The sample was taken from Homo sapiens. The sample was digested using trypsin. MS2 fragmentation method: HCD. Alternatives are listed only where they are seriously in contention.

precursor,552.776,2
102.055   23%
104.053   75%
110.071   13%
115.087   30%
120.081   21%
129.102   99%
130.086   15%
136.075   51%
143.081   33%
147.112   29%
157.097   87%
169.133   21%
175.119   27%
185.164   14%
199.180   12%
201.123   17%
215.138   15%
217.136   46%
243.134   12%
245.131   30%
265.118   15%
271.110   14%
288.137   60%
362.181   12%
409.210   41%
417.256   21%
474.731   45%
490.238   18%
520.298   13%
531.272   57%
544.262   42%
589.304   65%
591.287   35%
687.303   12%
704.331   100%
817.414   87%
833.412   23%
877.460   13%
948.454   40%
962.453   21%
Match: [Carbamyl]-LMLDGDRNK
Match confidence: very strong, 99%
Alternatives: nothing close
Explained intensity: 64%
Backbone bonds with an ion: 6 of 8
Protein: Plastin-3 (PLS3, P13797)
Protein positions: 60-68
Species: Homo sapiens
Residues the ladder does not order: G5-D6, R7-N8
Marked peaks: imm(M) = 104.053, a1 = 129.102, y1-17 = 130.086, y1 = 147.112, b1 = 157.097, int(ML-28) = 217.136, int(ML) = 245.131, b2 = 288.137, y7^2 = 409.210, y3 = 417.256, y8^2 = 474.731, p-17^2 = 544.262, y5 = 589.304, y6-17 = 687.303, y6 = 704.331, y7 = 817.414, y8 = 948.454